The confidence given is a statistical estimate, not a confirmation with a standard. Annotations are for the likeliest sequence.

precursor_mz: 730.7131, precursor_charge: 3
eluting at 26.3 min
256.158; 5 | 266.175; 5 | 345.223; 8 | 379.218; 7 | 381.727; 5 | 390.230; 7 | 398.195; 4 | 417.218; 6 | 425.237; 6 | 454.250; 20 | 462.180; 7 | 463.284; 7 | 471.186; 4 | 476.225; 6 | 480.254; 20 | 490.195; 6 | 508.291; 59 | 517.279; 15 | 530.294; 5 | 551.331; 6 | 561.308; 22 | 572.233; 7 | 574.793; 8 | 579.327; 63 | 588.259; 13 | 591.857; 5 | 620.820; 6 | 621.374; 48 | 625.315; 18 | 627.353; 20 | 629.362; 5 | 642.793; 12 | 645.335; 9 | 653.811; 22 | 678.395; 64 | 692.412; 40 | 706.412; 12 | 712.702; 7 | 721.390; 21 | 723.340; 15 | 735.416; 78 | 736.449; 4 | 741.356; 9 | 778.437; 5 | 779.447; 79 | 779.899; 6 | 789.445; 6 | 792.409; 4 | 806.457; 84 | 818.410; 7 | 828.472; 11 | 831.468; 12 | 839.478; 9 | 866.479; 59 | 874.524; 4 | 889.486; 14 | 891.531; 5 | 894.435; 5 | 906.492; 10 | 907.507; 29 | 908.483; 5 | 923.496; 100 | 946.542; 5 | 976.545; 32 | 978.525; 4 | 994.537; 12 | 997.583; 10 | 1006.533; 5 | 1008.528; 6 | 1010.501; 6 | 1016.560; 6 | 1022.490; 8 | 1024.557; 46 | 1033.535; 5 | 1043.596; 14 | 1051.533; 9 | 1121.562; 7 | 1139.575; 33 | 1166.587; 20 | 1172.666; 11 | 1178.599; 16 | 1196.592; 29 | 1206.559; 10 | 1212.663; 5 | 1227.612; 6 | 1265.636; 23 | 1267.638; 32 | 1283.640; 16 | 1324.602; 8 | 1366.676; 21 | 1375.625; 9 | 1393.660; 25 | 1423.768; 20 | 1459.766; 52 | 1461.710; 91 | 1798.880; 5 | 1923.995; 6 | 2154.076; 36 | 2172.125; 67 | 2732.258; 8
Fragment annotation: 345.223: y3 +GLR | 508.291: y4 +Y | 621.374: y5 +I | 692.412: y6 +A | 779.447: y7 +S | 390.230: y7^2+ | 866.479: y8 +S | 923.496: y9 +G | 1024.557: y10 +T | 1139.575: y11 +D | 1196.592: y12 +G | 1283.640: y13 +S | 379.218: b3 +HQI | 480.254: b4 +T | 579.327: b5 +V | 678.395: b6 +V | 735.416: b7 +G | 806.457: b8 +A | 907.507: b9 +T | 454.250: b9^2+ | 994.537: b10 +S | 1166.587: b12 +GD | 1267.638: b13 +T | 1008.528: b21^2+ | 425.237: y8-NH3^2+ | 1006.533: y10-H2O | 1121.562: y11-H2O | 1178.599: y12-H2O | 1265.636: y13-H2O | 1366.676: y14-H2O | 561.308: b5-H2O | 889.486: b9-H2O | 1033.535: b11-H2O | 517.279: b11-H2O^2+ | 574.793: b12-H2O^2+ | 625.315: b13-H2O^2+ | 1393.660: b15-H2O | 741.356: b16-NH3^2+ | 551.331: a5
Best hit: HQITVVGATSGDTGSSAIYGLR, 99%
Calculated monoisotopic mass: 2189.1077 Da
Error: +4.5 ppm
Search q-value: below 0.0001
Taxon: Phytophthora nicotianae
Order taken from the database: H1-I3, G20-L21

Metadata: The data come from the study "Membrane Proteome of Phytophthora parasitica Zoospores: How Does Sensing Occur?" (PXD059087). The sample under study is from Phytophthora nicotianae. Sample details: material: zoospore flagella membrane fraction; time: zoospore stage; medium: V8 liquid medium, then 2% water agar for 7 days, zoospores released in water; extract: membrane-enriched (Mem-PER), SDS-PAGE gel band in-gel tryptic digest. Proteins were cut into peptides with trypsin. Spectrometer: timsTOF Pro.